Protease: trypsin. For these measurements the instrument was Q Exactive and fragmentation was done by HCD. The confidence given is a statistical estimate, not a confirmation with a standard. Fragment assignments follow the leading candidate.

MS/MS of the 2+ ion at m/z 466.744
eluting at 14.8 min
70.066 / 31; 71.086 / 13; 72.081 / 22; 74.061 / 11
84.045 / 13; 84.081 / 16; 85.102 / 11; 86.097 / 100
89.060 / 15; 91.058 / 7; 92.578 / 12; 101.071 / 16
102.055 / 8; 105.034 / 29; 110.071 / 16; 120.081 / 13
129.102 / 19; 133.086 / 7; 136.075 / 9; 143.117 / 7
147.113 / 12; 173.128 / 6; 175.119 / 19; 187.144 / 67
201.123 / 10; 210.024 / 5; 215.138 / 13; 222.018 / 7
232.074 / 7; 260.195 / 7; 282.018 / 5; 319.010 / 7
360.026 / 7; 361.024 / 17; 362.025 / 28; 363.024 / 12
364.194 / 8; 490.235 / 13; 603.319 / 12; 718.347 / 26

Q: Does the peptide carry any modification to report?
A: Modifications to report: none.

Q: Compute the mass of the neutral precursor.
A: Neutral mass = 2 × (m/z − 1.00728) = 931.473 Da.

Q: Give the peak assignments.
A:
mz,ion
86.097,immonium L/I
187.144,a2
718.347,y6
175.119,y1
490.235,y4
215.138,b2
603.319,y5
74.061,a1

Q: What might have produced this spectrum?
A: TLDISNNR (prob. 99%)

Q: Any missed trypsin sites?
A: Zero.

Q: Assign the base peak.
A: You are looking at immonium L/I at m/z 86.097, which corresponds to the immonium ion of leucine or isoleucine.

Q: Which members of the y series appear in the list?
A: y1, y4, y5 and y6.

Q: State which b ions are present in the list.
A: b2.